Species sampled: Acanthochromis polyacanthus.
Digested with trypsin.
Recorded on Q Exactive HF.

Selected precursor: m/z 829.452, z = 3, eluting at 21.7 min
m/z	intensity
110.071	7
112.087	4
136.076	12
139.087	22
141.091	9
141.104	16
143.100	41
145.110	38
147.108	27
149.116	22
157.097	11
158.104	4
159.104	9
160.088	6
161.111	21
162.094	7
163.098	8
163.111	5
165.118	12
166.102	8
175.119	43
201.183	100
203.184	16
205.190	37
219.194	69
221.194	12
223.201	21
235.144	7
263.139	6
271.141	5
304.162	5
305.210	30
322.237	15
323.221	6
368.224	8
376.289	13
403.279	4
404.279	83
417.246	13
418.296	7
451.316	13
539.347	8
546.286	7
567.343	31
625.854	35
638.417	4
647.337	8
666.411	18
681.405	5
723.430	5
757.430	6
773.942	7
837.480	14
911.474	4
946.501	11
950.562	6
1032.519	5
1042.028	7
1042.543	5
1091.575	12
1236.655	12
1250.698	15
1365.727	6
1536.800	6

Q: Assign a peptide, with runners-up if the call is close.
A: [+304.2054]-VYVGNLGNN[+0.9840]GNK[+304.2054]TELER
Certainty: 0.99

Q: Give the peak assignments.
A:
  112.09 imm R-NH3
  136.08 imm Y
  175.12 y1
  271.14 int VGN
  304.16 y2
  305.21 whole tag
  376.29 a1
  404.28 b1
  417.25 y3
  539.35 a2
  546.29 y4
  567.34 b2
  625.85 y8++
  638.42 a3
  647.34 y5
  666.41 b3
  723.43 b4
  837.48 b5
  950.56 b6
  1042.03 y16++
  1236.66 b9
  1250.70 y8
  1365.73 y9
  1536.80 y11

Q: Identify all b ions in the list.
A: b1, b2, b3, b4, b5, b6 and b9.